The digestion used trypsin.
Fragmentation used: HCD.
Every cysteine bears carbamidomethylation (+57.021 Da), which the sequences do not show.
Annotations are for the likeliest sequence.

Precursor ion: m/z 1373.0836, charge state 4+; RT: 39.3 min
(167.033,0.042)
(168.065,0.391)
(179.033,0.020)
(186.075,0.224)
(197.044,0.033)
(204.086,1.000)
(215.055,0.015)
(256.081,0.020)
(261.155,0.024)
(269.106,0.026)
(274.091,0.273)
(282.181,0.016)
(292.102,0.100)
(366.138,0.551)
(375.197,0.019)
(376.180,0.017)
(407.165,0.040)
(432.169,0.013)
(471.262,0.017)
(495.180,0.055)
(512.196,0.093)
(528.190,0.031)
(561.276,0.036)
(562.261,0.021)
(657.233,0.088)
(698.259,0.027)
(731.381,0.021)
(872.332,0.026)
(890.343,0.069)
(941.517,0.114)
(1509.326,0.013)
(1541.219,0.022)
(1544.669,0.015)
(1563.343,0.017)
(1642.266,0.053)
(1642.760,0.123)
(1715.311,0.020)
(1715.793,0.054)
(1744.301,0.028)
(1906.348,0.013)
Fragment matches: nothing assigned
Peptide call: not identified